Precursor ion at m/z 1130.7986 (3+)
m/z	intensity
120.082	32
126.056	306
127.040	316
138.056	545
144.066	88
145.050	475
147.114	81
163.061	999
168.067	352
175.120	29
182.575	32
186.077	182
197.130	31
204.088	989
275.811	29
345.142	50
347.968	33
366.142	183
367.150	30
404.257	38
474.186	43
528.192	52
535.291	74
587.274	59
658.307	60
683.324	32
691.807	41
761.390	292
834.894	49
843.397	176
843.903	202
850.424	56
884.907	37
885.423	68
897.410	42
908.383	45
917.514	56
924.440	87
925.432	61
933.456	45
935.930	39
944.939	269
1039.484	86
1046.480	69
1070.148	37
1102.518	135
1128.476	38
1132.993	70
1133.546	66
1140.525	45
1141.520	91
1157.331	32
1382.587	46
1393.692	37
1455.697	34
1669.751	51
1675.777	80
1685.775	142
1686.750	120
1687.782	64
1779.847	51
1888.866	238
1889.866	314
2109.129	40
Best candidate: FGVN[Glycan:HexNAc2Hex8]QTDYPEGPSFK as its M+2 isotope - 90%
Modifications: an N-glycan of composition HexNAc2Hex8 on N4
Chemical formula: C141H214N20O75
Protein: protein disulfide-isomerase (PDI1, A0A1D8PR99)
Location: 346-360
Taxon: Candida albicans
Precursor neutral mass: 3389.374 Da (M+2 peak)
Peak identities:
120.082: imm(F)
138.056: HexNAc fragment oxonium
144.066: HexNAc fragment oxonium
147.114: y1
168.067: HexNAc-2H2O oxonium
186.077: HexNAc-H2O oxonium
204.088: HexNAc oxonium
345.142: QTD internal
366.142: HexHexNAc oxonium
528.192: Hex2HexNAc oxonium
535.291: y5
691.807: y12(2+)
761.390: y7
843.397: Y0(2+)
843.903: Y0(2+) isotope
908.383: b8-NH3
924.440: y8
944.939: Y1(2+)
1039.484: y9
1046.480: Y2(2+)
1140.525: y10
1141.520: y10 isotope
1685.775: Y0
1888.866: Y1
1889.866: Y1 isotope

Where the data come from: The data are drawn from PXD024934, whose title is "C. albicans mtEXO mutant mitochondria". The analysed material came from Candida albicans. Experimental condition: material: isolated mitochondria; extract: FASP trypsin digest. The enzyme used for digestion was trypsin. Setup: LTQ Orbitrap Elite, HCD.